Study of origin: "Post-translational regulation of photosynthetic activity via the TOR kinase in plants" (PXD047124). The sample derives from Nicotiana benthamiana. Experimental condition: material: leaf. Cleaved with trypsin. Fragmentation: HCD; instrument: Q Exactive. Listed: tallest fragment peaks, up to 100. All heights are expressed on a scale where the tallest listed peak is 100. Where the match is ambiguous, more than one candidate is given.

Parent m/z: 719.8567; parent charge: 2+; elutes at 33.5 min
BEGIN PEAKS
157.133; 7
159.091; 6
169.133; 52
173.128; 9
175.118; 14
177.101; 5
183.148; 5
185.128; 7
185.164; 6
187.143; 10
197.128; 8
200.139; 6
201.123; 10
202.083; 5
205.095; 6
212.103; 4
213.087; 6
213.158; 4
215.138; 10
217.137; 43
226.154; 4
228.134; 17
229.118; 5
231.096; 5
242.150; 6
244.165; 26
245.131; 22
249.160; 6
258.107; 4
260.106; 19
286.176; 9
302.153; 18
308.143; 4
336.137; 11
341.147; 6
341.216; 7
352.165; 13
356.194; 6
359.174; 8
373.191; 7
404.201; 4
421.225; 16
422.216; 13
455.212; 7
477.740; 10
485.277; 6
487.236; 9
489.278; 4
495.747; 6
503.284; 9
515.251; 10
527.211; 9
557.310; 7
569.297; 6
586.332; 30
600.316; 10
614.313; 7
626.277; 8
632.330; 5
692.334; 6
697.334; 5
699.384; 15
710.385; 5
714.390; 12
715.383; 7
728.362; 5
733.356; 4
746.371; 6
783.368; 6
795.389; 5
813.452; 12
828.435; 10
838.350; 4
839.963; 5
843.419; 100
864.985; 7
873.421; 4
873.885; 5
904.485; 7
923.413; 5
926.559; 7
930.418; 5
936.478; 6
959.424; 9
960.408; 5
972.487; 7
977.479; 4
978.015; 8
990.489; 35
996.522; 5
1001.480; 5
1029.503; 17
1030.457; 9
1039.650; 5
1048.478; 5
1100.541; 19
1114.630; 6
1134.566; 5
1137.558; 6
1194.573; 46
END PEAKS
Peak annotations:
503.284: y5
632.330: y6 +E
746.371: y7 +N
843.419: y8 +P
422.216: y8^2+
990.489: y9 +F
495.747: y9^2+
1137.558: y10 +F
1194.573: y11 +G
245.131: b2 +LM
302.153: b3 +G
200.139: y2-H2O
201.123: y2-NH3
485.277: y5-H2O
614.313: y6-H2O
728.362: y7-H2O
972.487: y9-H2O
487.236: y9-NH3^2+
217.137: a2
336.137: internal MGF
341.147: internal PNE
352.165: internal GFF
359.174: internal FPN
527.211: internal PNEGE
626.277: internal PNEGEV
Match: LMGFFPNEGEVAK (prob. 0.99)
Molecular formula: C66H99N15O19S | Theoretical neutral mass: 1437.6962 Da | Mass error: +1.8 ppm | Matched intensity: 39% | Cleavages seen: 7 of 12 | Residues whose order the peaks leave open: L1-M2, G9-K13